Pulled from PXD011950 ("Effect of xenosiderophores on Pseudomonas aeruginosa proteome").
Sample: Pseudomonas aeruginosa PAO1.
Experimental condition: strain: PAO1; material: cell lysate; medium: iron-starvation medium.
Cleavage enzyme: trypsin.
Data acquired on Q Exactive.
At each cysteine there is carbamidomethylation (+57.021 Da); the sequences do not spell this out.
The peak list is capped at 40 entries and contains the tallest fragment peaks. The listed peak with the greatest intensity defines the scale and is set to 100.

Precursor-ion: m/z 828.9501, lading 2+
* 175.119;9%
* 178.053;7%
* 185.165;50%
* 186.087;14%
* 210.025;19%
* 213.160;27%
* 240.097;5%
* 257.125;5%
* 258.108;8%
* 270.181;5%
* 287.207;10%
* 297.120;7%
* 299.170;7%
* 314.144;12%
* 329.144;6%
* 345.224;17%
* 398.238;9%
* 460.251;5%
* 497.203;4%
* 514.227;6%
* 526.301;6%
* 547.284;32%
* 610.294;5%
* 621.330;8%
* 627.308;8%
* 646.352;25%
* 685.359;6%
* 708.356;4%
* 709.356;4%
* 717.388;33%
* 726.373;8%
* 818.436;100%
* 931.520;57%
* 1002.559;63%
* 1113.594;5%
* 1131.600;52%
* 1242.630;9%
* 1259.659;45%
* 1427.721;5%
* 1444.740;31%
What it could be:
- VIGQQEAITAVSDAVR 99%
Error: +0.8 ppm
Bonds covered: 13 of 15
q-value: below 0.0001
Measured neutral mass: 1655.886 Da
Order taken from the database: V1-I2, A14-V15
Assigned peaks: {"y1": 175.119, "a2": 185.165, "internal-GQ": 186.087, "b2": 213.160, "internal-QE-H2O": 240.097, "internal-QQ": 257.125, "internal-QE": 258.108, "b3": 270.181, "internal-IGQ": 299.170, "internal-GQQ": 314.144, "internal-QEA": 329.144, "y3": 345.224, "b4": 398.238, "y4": 460.251, "b5": 526.301, "y5": 547.284, "y12-H2O++": 621.330, "y6": 646.352, "y13-H2O++": 685.359, "b7-NH3": 709.356, "y7": 717.388, "b7": 726.373, "y8": 818.436, "y9": 931.520, "y10": 1002.559, "y11-H2O": 1113.594, "y11": 1131.600, "y12-NH3": 1242.630, "y12": 1259.659, "y14-NH3": 1427.721, "y14": 1444.740}